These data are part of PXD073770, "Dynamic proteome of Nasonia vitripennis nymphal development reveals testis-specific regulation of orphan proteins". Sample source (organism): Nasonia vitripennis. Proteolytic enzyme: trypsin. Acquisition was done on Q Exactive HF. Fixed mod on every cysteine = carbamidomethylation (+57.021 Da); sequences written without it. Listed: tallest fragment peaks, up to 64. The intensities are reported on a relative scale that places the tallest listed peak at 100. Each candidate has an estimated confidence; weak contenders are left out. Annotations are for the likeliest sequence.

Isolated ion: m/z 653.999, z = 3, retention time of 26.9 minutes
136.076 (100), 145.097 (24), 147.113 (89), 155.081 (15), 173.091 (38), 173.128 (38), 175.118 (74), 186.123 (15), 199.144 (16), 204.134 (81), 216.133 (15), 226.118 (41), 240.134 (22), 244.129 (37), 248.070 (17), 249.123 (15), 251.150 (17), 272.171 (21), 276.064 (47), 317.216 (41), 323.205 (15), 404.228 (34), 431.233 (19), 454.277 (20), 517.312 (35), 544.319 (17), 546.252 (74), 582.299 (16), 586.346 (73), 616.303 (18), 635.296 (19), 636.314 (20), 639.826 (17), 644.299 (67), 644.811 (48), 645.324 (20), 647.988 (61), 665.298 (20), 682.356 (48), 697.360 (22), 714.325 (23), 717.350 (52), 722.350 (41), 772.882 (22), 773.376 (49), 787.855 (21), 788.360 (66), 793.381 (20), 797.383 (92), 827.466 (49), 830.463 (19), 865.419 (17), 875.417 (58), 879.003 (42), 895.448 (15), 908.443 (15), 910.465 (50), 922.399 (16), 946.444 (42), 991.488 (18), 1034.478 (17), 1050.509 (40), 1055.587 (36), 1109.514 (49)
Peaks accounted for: {"797.38": "y7+", "147.11": "y1+", "204.13": "y2+", "647.99": "parent-H2O+++", "910.47": "y8+", "682.36": "y6+", "722.35": "y12++", "317.22": "y3+", "1050.51": "b9+", "173.09": "b2+", "145.10": "a2+", "772.88": "y13++", "454.28": "y4+", "793.38": "b7+", "639.83": "b11++", "582.30": "b10++", "922.40": "b8+", "155.08": "b2-H2O+", "186.12": "y2-H2O+"}
Candidate sequences: {"ATDKTFEEKLN(+0.98)NNHLGK": "80%", "ATDKTFEEKLNNN(+0.98)HLGK": "10%", "ATDKTFEEKLNN(+0.98)NHLGK": "5%"}